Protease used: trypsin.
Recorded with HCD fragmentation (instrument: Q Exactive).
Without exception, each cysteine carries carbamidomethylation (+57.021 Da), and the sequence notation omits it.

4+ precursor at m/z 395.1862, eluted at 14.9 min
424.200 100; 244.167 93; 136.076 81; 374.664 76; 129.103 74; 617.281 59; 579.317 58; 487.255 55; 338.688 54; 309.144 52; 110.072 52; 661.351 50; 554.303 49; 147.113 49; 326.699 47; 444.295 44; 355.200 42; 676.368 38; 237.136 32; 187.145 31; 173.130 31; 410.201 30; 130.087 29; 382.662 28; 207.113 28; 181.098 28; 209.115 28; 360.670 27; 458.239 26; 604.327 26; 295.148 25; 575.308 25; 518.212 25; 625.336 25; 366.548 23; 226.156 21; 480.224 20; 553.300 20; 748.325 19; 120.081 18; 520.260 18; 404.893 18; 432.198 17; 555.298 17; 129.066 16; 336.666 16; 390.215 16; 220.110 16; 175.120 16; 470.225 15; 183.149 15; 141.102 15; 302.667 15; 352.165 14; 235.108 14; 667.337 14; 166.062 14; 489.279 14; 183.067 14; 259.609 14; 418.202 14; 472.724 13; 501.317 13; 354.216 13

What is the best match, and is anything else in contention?
VHDAGHMVPM[Oxidation]DQPK, probable

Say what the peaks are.
424.20 b8++ | 244.17 y2 | 374.66 b7++ | 129.10 y1-H2O | 617.28 b6 | 487.26 y4 | 309.14 b6++ | 110.07 imm. H | 147.11 y1 | 355.20 y3-NH3 | 237.14 b2 | 130.09 y1-NH3 | 226.16 y2-H2O | 480.22 b5 | 748.33 b7 | 470.23 y4-NH3 | 352.17 b3 | 472.72 b9++ | 354.22 y3-H2O

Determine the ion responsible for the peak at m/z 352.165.
m/z 352.165 corresponds to b3, i.e. the first 3 residues (VHD), charge 1+.

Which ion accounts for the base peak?
m/z 424.200 represents b8++, namely the first 8 residues (VHDAGHMV), charge 2+.

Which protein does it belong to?
Serine carboxypeptidase-like 48 (SCPL48, Q56WF8, Arabidopsis thaliana), residues 473 to 486; number of other genes with the same peptide: 13.